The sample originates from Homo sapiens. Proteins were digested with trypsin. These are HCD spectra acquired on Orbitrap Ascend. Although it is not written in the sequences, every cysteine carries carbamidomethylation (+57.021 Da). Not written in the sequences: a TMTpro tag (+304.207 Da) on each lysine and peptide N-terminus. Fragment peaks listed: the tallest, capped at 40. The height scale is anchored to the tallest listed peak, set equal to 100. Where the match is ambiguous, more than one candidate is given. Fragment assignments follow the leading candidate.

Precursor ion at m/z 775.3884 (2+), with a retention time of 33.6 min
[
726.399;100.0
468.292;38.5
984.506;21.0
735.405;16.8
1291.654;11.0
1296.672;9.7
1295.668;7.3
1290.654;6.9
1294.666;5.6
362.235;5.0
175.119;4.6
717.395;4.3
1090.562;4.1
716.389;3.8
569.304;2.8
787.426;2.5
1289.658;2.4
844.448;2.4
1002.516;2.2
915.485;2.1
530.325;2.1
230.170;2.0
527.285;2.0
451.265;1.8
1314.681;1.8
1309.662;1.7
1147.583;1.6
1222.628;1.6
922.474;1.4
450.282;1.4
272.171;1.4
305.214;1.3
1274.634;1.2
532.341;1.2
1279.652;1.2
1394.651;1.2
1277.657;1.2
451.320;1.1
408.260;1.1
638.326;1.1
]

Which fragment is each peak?
m/z 175.12: y1 +R
m/z 468.29: y4 +PPV
m/z 362.24: b1 +G
m/z 530.33: b3 +PA
m/z 716.39: b5 +GE
m/z 787.43: b6 +A
m/z 844.45: b7 +G
m/z 915.49: b8 +A
m/z 450.28: y4-H2O
m/z 451.27: y4-NH3
m/z 922.47: y10-H3PO4
m/z 1090.56: y12-H3PO4
m/z 984.51: b9-H3PO4
m/z 726.40: precursor-H3PO4(2+)
m/z 305.21: tag ion

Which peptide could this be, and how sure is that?
GPAGEAGAS(ph)PPVR - high, 99%

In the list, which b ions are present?
b1, b3, b5, b6, b7 and b8.

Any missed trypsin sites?
None were missed.

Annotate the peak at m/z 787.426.
m/z: 787.426 | Ion: b6 | Description: the first 6 residues (GPAGEA), charge 1+

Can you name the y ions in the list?
y1 and y4.